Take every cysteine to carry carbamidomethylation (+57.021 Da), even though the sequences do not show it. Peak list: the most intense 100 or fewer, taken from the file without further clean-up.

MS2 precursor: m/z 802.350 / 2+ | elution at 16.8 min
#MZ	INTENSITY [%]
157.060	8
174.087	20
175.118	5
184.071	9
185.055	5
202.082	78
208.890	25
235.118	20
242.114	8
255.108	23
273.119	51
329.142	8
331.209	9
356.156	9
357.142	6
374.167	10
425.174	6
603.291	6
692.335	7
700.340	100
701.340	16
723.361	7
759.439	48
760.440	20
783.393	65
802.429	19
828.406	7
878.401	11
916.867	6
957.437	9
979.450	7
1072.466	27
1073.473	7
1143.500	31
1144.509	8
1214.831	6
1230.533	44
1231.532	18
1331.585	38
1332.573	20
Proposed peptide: NSATSADEQPHIGNY (confidence 0.99)
Chemical formula: C66H98N20O27 | Calculated monoisotopic mass: 1602.6910 Da | Bonds covered: 9 of 14 | From protein: Serine/threonine-protein kinase MARK2 (MARK2, Q7KZI7) | Position in protein: 39-53
Peak labels: y6 at 700.340; b2 at 202.082; b3 at 273.119; y11 at 1230.533; y12 at 1331.585; y10 at 1143.500; y9 at 1072.466; b3-H2O at 255.108; internal PH at 235.118; a2 at 174.087; y11 13C at 1231.532; y6 13C at 701.340; b4 at 374.167; b2-H2O at 184.071; b4-H2O at 356.156; y8 at 957.437; y10 13C at 1144.509; y9 13C at 1073.473; y7 at 828.406; b4-NH3 at 357.142; y5 at 603.291; b2-NH3 at 185.055

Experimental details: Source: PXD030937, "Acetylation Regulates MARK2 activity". Sample organism: Homo sapiens. Experimental condition: strain: 293A; material: immunopurified MARK2 gel band from transfected cells; genotype: MARK2-K82R (kinase inactive) overexpression. Proteolysis: trypsin. Fragment spectra were generated by HCD and measured on Q Exactive HF.